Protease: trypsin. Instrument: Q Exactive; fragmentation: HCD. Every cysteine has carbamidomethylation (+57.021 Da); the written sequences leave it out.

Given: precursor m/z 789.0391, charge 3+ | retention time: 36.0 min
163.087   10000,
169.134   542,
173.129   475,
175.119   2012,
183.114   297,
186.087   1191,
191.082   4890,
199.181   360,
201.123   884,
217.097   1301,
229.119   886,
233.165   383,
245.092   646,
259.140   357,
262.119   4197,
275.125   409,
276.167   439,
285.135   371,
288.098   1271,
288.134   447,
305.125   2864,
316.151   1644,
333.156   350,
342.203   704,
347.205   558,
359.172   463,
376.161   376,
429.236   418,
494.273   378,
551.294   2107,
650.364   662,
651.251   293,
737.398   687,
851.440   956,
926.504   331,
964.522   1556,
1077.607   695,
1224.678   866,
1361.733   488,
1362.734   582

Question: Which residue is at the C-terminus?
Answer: Arginine (R)

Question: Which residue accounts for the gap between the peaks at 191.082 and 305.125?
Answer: The match is asparagine (N): gap 114.043, residue mass 114.043.

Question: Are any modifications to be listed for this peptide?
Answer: Yep: carbamylation on the N-terminus.

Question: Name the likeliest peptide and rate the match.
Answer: (carb)-FNADSDSSHHFILNSVGFATR (0.85) or none of these (0.15)

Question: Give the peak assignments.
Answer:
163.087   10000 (a1),
169.134   542 (?),
173.129   475 (?),
175.119   2012 (y1),
183.114   297 (?),
186.087   1191 (NA internal),
191.082   4890 (b1),
199.181   360 (?),
201.123   884 (?),
217.097   1301 (?),
229.119   886 (?),
233.165   383 (?),
245.092   646 (?),
259.140   357 (y2-NH3),
262.119   4197 (?),
275.125   409 (HH internal),
276.167   439 (y2),
285.135   371 (HF internal),
288.098   1271 (b2-NH3),
288.134   447 (?),
305.125   2864 (b2),
316.151   1644 (?),
333.156   350 (?),
342.203   704 (?),
347.205   558 (y3),
359.172   463 (?),
376.161   376 (b3),
429.236   418 (?),
494.273   378 (y4),
551.294   2107 (y5),
650.364   662 (y6),
651.251   293 (?),
737.398   687 (y7),
851.440   956 (y8),
926.504   331 (?),
964.522   1556 (y9),
1077.607   695 (y10),
1224.678   866 (y11),
1361.733   488 (y12),
1362.734   582 (y12 iso1)

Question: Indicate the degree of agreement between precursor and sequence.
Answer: Theory gives m/z 789.0367; the error is then +3.0 ppm.

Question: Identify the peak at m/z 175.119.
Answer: m/z 175.119 is due to y1, that is, the last residue (R), charge 1+.

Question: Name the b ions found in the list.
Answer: b1, b2 and b3.